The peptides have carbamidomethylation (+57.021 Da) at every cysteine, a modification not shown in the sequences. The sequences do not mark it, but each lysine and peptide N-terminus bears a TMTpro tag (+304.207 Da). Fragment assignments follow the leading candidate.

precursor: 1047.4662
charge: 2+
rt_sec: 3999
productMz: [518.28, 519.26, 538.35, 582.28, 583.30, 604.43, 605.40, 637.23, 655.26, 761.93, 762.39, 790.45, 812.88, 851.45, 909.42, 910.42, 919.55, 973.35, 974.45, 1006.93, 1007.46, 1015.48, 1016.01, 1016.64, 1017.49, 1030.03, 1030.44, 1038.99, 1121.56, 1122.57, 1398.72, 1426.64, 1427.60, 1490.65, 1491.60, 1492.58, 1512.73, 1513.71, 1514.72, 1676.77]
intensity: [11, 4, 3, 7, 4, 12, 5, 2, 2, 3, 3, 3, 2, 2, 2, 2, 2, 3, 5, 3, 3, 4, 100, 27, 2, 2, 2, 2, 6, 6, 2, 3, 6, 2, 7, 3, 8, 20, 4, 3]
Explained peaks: y4 (582.28), y7 +FED (973.35), y12 (1490.65), b3 +ALD (604.43), b5 +GE (790.45), b6 +E (919.55), b8 +SD (1121.56), b11 +FED (1512.73), a5 (762.39), b3 M+1 (605.40)
Hits:
  ALDGEESDFEDYPM(ox)R	90%
Modified residues: oxidation on M14; Molecular formula: C83[13C]7H133N19[15N]2O34S; Cleavages seen: 5 of 14; Precursor neutral mass: 2092.918 Da

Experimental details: organism=Homo sapiens. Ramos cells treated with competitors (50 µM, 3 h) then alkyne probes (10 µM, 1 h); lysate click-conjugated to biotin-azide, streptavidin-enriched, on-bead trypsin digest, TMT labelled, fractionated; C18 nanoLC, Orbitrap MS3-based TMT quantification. Digestion of the proteins employed trypsin. MS2 fragmentation method: CID. Fragment masses are of low resolution, good to about 0.5 m/z.